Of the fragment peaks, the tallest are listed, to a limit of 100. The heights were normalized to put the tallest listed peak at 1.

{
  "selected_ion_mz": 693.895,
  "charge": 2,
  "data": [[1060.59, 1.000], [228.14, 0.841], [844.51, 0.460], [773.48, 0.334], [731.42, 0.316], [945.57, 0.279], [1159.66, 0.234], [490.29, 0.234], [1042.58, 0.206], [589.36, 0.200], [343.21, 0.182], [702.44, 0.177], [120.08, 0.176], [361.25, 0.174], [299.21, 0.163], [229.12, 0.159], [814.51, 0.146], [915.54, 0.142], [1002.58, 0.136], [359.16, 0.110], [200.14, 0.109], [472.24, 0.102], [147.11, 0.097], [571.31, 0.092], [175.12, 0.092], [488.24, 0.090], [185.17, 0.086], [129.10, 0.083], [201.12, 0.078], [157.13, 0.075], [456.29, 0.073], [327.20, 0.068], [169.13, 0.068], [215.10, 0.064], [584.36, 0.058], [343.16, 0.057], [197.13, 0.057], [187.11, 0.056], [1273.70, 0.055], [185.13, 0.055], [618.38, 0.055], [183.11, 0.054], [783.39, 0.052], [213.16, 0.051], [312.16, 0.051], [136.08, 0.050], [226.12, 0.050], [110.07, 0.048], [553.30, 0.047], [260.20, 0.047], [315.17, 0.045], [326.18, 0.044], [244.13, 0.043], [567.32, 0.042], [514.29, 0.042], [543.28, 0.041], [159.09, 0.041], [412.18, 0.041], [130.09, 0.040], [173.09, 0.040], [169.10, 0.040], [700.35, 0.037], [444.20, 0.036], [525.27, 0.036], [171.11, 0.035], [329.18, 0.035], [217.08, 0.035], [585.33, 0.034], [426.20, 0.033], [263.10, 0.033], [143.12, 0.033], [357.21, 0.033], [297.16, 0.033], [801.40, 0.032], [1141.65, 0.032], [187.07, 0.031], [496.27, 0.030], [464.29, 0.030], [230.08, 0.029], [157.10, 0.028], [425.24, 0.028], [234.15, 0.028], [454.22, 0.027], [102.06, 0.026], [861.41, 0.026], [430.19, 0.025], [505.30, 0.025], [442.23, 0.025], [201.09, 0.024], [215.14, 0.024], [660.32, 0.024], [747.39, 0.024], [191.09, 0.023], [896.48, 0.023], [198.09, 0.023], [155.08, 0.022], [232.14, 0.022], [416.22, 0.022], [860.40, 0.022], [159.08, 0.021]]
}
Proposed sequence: GGLVDTAALVETLK [high]
Explained intensity: 65%
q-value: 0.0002
Source protein: D-lactate dehydrogenase (ldhA, A0ABY3Z962)
Residues: 234-247
Measured neutral mass: 1385.775 Da
Assignments: 102.06 imm(E) | 129.10 y1-H2O | 130.09 y1-NH3 | 143.12 int. GL-CO | 147.11 y1 | 155.08 int. TA-H2O | 157.13 int. AL-CO | 171.11 int. GL | 173.09 int. TA | 185.13 int. AL | 185.17 int. LV-CO | 187.11 int. VD-CO | 197.13 int. TL-H2O | 200.14 a3 | 201.12 int. VE-CO | 213.16 int. LV | 215.10 int. VD | 215.14 int. TL | 217.08 int. DT | 226.12 int. TAA-H2O | 228.14 b3 | 229.12 int. VE | 244.13 int. TAA | 260.20 y2 | 299.21 a4 | 327.20 b4 | 357.21 int. TAAL | 359.16 int. DTAA | 361.25 y3 | 442.23 b5 | 490.29 y4 | 525.27 b6-H2O | 543.28 b6 | 589.36 y5 | 702.44 y6 | 773.48 y7 | 844.51 y8 | 945.57 y9 | 1042.58 y10-H2O | 1060.59 y10 | 1141.65 y11-H2O | 1159.66 y11

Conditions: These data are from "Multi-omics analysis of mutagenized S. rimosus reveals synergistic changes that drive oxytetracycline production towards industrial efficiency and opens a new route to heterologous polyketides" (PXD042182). Species sampled: Streptomyces rimosus subsp. rimosus. Peptides were generated by digestion with trypsin. Data were collected on Q Exactive HF. These are deconvoluted peaks, so an ion of higher charge, the precursor included, can appear at its 1+ m/z.